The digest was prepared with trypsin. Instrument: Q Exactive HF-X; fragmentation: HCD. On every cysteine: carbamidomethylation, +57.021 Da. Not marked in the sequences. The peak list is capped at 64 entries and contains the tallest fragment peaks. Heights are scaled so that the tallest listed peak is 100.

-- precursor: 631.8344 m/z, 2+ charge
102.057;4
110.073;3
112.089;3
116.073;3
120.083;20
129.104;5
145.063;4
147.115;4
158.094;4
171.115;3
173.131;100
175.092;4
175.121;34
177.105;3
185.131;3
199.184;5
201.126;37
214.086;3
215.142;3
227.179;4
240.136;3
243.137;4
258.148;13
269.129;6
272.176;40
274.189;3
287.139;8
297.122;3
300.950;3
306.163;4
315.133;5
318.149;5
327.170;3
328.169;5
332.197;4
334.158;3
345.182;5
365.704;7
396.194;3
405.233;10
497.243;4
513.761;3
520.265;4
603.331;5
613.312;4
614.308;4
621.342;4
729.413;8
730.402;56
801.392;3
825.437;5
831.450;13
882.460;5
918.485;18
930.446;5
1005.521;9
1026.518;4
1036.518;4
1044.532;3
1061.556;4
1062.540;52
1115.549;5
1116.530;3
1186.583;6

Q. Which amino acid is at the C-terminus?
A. Arginine, symbol R.

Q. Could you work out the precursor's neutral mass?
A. Result 1261.654 Da; calc: (m/z − 1.00728) × 2.

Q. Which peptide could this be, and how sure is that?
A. SLGSSTPIN[+0.9840]MVR (99%)

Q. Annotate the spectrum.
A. 112.089: Imm-R-17 | 145.063: int GS | 158.094: y1-17 | 171.115: int LG | 173.131: a2 | 175.121: y1 | 201.126: b2 | 240.136: b3-18 | 258.148: b3 | 274.189: y2 | 327.170: b4-18 | 345.182: b4 | 365.704: y6^2+ | 405.233: y3 | 520.265: y4 | 730.402: y6 | 831.450: y7 | 918.485: y8 | 1005.521: y9 | 1044.532: y10-18 | 1062.540: y10

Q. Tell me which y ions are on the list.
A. y1, y2, y3, y4, y6, y7, y8, y9 and y10.

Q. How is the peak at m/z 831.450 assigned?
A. That's y7 at m/z 831.450, in other words the last 7 residues (TPINMVR), charge 1+.